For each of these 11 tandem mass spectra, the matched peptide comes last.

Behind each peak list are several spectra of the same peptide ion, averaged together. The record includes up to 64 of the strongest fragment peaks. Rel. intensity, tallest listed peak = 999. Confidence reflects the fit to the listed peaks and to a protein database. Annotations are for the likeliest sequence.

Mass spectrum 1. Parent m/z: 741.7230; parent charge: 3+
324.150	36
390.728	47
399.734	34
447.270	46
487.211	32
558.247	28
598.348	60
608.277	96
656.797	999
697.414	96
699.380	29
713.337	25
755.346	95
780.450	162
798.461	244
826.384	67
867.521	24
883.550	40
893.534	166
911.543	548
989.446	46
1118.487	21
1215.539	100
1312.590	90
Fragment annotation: 608.277 [y6], 755.346 [y7 +F], 826.384 [y8 +A], 989.446 [y9 +Y], 1118.487 [y10 +E], 1215.539 [y11 +P], 1312.590 [y12 +P], 656.797 [y12 2+], 713.337 [y13 2+ +I], 598.348 [b6], 697.414 [b7 +V], 798.461 [b8 +T], 399.734 [b8 2+], 911.543 [b9 +I], 699.380 [b13 2+], 780.450 [b8-H2O], 390.728 [b8-H2O 2+], 893.534 [b9-H2O], 447.270 [b9-H2O 2+], 883.550 [a9], 324.150 [int. PPE], 487.211 [int. PPEY], 558.247 [int. PPEYA]
Peptide: KGEVALVTIPPEYAFGSTESK
Match probability: 99%
Formula: C101H159N23O33; Intensity explained: 99%; Residues the ladder does not order: K1-L6, G16-K21

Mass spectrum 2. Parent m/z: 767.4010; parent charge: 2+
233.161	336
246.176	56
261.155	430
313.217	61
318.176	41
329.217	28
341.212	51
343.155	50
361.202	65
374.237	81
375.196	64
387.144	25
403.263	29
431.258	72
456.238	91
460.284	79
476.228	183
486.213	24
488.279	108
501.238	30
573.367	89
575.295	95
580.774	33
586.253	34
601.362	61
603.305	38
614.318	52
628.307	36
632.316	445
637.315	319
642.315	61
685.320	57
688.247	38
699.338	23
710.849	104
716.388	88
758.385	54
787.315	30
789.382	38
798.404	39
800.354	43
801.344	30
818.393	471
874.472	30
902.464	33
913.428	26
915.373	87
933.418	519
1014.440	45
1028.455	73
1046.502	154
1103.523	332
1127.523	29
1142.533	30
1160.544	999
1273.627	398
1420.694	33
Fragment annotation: 246.176 [y2 +VK], 361.202 [y3 +D], 476.228 [y4 +D], 575.295 [y5 +V], 632.316 [y6 +G], 818.393 [y7 +W], 933.418 [y8 +D], 1046.502 [y9 +L], 1103.523 [y10 +G], 1160.544 [y11 +G], 580.774 [y11 2+], 1273.627 [y12 +I], 637.315 [y12 2+], 1420.694 [y13 +F], 710.849 [y13 2+], 261.155 [b2 +LF], 374.237 [b3 +I], 431.258 [b4 +G], 488.279 [b5 +G], 601.362 [b6 +L], 716.388 [b7 +D], 902.464 [b8 +W], 1142.533 [y11-H2O], 628.307 [y12-H2O 2+], 233.161 [a2], 403.263 [a4], 460.284 [a5], 573.367 [a6], 874.472 [a8], 758.385 [p-H2O 2+], 318.176 [int. FIG], 341.212 [int. IGGL], 343.155 [int. GGLD], 375.196 [int. FIGG], 387.144 [int. GVDD]
Peptide: LFIGGLDWGVDDVK
Match probability: 99%
Formula: C72H108N16O21; Intensity explained: 86%; Residues the ladder does not order: V13-K14

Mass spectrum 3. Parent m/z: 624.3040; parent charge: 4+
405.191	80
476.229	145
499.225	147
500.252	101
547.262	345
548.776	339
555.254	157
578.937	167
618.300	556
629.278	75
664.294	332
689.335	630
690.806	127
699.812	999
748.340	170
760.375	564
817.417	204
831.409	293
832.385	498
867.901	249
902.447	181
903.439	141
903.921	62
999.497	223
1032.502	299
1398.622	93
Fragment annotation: 405.191 [y3 +EEK], 476.229 [y4 +A], 547.262 [y5 +A], 618.300 [y6 +A], 689.335 [y7 +A], 760.375 [y8 +A], 831.409 [y9 +A], 902.447 [y10 +A], 999.497 [y11 +P], 500.252 [y11 2+], 548.776 [y12 2+ +P], 664.294 [b12 2+], 1398.622 [b13 +A], 699.812 [b13 2+], 748.340 [b14 2+ +P], 499.225 [b14 3+], 832.385 [b16 2+ +PA], 555.254 [b16 3+], 867.901 [b17 2+ +A], 578.937 [b17 3+], 690.806 [b13-H2O 2+], 903.439 [y10 13C]
Peptide: KEEEDKPAAEEAAPPAAAAAAAEEK
Match probability: 90%
Formula: C105H168N28O42; Intensity explained: 91%; Residues the ladder does not order: K1-A12, E23-K25

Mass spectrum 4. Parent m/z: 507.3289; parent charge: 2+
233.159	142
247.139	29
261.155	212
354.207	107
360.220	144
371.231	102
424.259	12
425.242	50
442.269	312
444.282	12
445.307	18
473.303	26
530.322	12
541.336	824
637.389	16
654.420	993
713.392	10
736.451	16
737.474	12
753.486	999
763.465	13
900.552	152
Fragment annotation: 371.231 [y3 +PVR], 442.269 [y4 +A], 541.336 [y5 +V], 654.420 [y6 +I], 753.486 [y7 +V], 900.552 [y8 +F], 261.155 [b2 +LF], 360.220 [b3 +V], 473.303 [b4 +I], 354.207 [y3-NH3], 424.259 [y4-H2O], 425.242 [y4-NH3], 637.389 [y6-NH3], 736.451 [y7-NH3], 233.159 [a2], 445.307 [a4], 247.139 [int. FV]
Peptide: LFVIVAPVR
Match probability: 99%
Formula: C50H84N12O10; Intensity explained: 99%; Residues the ladder does not order: P7-R9

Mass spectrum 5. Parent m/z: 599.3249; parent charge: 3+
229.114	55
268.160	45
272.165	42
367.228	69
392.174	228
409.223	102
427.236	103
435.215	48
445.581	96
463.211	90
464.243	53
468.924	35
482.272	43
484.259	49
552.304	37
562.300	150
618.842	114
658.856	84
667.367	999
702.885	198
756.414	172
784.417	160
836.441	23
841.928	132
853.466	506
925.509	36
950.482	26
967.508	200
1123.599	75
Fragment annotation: 272.165 [y2 +PR], 409.223 [y3 +H], 756.414 [y6 +PHI], 853.466 [y7 +P], 427.236 [y7 2+], 967.508 [y8 +N], 484.259 [y8 2+], 1123.599 [y10 +GV], 562.300 [y10 2+], 618.842 [y11 2+ +L], 667.367 [y12 2+ +P], 702.885 [y13 2+ +A], 468.924 [y13 3+], 784.417 [y14 2+ +Y], 841.928 [y15 2+ +D], 229.114 [b2 +ID], 392.174 [b3 +Y], 463.211 [b4 +A], 836.441 [y7-NH3], 950.482 [y8-NH3], 658.856 [y12-NH3 2+], 435.215 [a4], 268.160 [int. PLG], 367.228 [int. PLGV]
Peptide: IDYAPLGVNPPHIHPR
Match probability: 99%
Formula: C83H126N24O21; Intensity explained: 93%; Residues the ladder does not order: G7-V8, P11-I13, P15-R16

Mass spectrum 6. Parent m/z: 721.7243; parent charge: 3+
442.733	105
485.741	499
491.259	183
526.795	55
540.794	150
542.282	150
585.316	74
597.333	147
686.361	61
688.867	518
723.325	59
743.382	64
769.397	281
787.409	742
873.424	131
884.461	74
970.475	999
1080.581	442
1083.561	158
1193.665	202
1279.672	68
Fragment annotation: 873.424 [y7], 970.475 [y8 +P], 485.741 [y8 2+], 1083.561 [y9 +L], 542.282 [y9 2+], 1279.672 [y11 +PV], 688.867 [y12 2+ +P], 585.316 [b5], 686.361 [b6 +T], 787.409 [b7 +T], 884.461 [b8 +P], 442.733 [b8 2+], 491.259 [b9 2+ +P], 1080.581 [b10 +V], 540.794 [b10 2+], 1193.665 [b11 +L], 597.333 [b11 2+], 769.397 [b7-H2O], 723.325 [int. PSDYIF]
Peptide: KIDEVTTPPVLPSDYIFTK
Match probability: 90%
Formula: C101H159N21O31; Intensity explained: 98%; Residues the ladder does not order: K1-V5, S13-K19

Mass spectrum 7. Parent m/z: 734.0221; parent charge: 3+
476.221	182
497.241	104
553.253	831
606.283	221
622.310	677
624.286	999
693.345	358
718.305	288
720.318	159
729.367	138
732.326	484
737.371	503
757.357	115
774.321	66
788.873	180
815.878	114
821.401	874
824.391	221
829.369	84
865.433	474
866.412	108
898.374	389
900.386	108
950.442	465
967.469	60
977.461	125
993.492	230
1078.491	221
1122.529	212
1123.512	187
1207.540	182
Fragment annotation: 553.253 [y4], 624.286 [y5 +A], 737.371 [y6 +L], 865.433 [y7 +Q], 993.492 [y8 +Q], 497.241 [y8 2+], 1122.529 [y9 +E], 967.469 [y16 2+], 622.310 [b5], 693.345 [b6 +A], 821.401 [b7 +Q], 950.442 [b8 +E], 1078.491 [b9 +Q], 1207.540 [b10 +E], 732.326 [b12 2+ +QQ], 788.873 [b13 2+ +L], 824.391 [b14 2+ +A], 606.283 [y5-H2O], 815.878 [b14-NH3 2+]
Peptide: HELLEAQEQEQQLAYQDK
Match probability: 99%
Formula: C94H146N26O35; Intensity explained: 79%; Residues the ladder does not order: H1-E2, L3-E5, Y15-K18

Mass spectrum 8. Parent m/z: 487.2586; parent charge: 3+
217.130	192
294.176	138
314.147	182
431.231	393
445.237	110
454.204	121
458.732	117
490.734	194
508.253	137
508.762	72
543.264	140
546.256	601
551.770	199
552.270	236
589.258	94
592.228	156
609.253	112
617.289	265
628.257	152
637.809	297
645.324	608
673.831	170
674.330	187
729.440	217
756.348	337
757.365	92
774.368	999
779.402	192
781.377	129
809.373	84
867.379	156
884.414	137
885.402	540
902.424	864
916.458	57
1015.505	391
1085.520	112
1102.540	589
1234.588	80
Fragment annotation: 294.176 [y2 +FK], 431.231 [y3 +H], 546.256 [y4 +D], 645.324 [y5 +V], 774.368 [y6 +E], 902.424 [y7 +Q], 1015.505 [y8 +L], 508.253 [y8 2+], 1102.540 [y9 +S], 551.770 [y9 2+], 617.289 [y10 2+ +M], 673.831 [y11 2+ +L], 445.237 [b4], 756.348 [y6-H2O], 884.414 [y7-H2O], 885.402 [y7-NH3], 1085.520 [y9-NH3], 543.264 [y9-NH3 2+], 508.762 [y8 2+ 13C], 552.270 [y9 2+ 13C], 674.330 [y11 2+ 13C], 757.365 [y6-H2O 13C]
Peptide: ILMSLQEVDHFK
Match probability: 99%
Formula: C66H106N16O19S; Intensity explained: 74%; Residues the ladder does not order: F11-K12

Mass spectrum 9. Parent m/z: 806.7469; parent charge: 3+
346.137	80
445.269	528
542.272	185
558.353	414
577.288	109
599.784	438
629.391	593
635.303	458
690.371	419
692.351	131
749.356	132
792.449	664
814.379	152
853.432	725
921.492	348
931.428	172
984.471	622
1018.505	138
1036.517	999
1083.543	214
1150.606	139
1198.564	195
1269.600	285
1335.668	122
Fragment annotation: 445.269 [y4], 558.353 [y5 +I], 629.391 [y6 +A], 792.449 [y7 +Y], 921.492 [y8 +E], 1036.517 [y9 +D], 1335.668 [y12 +DAI], 577.288 [b5], 690.371 [b6 +L], 853.432 [b7 +Y], 984.471 [b8 +M], 1083.543 [b9 +V], 542.272 [b9 2+], 1198.564 [b10 +D], 599.784 [b10 2+], 1269.600 [b11 +A], 635.303 [b11 2+], 749.356 [b13 2+ +ID], 1018.505 [y9-H2O], 346.137 [int. MVD]
Peptide: KGYEVLYMVDAIDEYAIGQLK
Match probability: 99%
Formula: C111H172N24O34S; Intensity explained: 93%; Residues the ladder does not order: K1-V5, G18-K21

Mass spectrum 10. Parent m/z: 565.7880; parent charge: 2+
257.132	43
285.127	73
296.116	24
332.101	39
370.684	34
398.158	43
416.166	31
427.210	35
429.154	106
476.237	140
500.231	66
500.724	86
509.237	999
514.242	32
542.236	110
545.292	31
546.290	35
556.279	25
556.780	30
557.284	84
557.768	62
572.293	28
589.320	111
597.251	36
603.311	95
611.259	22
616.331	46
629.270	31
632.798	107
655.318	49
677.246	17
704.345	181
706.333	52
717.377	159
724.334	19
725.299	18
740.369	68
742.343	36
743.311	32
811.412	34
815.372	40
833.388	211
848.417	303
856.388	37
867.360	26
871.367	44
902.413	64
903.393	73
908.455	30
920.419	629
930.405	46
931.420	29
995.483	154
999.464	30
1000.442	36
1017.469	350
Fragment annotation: 476.237 [y4], 589.320 [y5 +I], 704.345 [y6 +D], 833.388 [y7 +E], 920.419 [y8 +S], 1017.469 [y9 +P], 509.237 [y9 2+], 427.210 [b4], 542.236 [b5 +D], 655.318 [b6 +I], 742.343 [b7 +S], 856.388 [b8 +N], 572.293 [y5-NH3], 815.372 [y7-H2O], 902.413 [y8-H2O], 903.393 [y8-NH3], 999.464 [y9-H2O], 1000.442 [y9-NH3], 500.231 [y9-H2O 2+], 500.724 [y9-NH3 2+], 724.334 [b7-H2O], 514.242 [a5], 556.780 [p-H2O 2+], 332.101 [int. SED], 429.154 [int. PSED], 629.270 [int. PSEDIS]
Peptide: IPSEDISNQK
Match probability: 99%
Formula: C47H79N13O19; Intensity explained: 66%; Residues the ladder does not order: Q9-K10

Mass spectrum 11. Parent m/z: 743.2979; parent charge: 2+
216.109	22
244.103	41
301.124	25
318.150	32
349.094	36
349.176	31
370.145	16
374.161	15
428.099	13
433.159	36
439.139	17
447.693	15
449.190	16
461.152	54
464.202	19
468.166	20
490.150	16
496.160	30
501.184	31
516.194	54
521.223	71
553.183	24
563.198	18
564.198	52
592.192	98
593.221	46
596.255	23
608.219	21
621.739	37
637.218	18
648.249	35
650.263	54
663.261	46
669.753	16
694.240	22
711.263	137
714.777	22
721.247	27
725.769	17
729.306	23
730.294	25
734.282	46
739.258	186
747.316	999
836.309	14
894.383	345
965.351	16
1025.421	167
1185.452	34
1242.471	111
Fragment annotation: 349.176 [y3 +SSR], 464.202 [y4 +D], 521.223 [y5 +G], 650.263 [y6 +E], 747.316 [y7 +P], 374.161 [y7 2+], 894.383 [y8 +F], 447.693 [y8 2+], 1025.421 [y9 +M], 1185.452 [y10 +C[Carbamidomethyl]], 1242.471 [y11 +G], 621.739 [y11 2+], 714.777 [y12 2+ +W], 244.103 [b2 +GW], 301.124 [b3 +G], 461.152 [b4 +C[Carbamidomethyl]], 592.192 [b5 +M], 739.258 [b6 +F], 836.309 [b7 +P], 965.351 [b8 +E], 729.306 [y7-H2O], 730.294 [y7-NH3], 721.247 [b6-H2O], 216.109 [a2], 433.159 [a4], 564.198 [a5], 711.263 [a6], 734.282 [p-H2O 2+], 349.094 [int. GC[Carbamidomethyl]M], 439.139 [int. C[Carbamidomethyl]MF], 496.160 [int. GC[Carbamidomethyl]MF]
Peptide: GWGC[Carbamidomethyl]MFPEGDSSR
Match probability: 99%
Formula: C62H88N18O21S2; Intensity explained: 85%; Residues the ladder does not order: S11-R13

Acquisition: Sampled organism(s): Zea mays. Fragmentation was carried out by CID.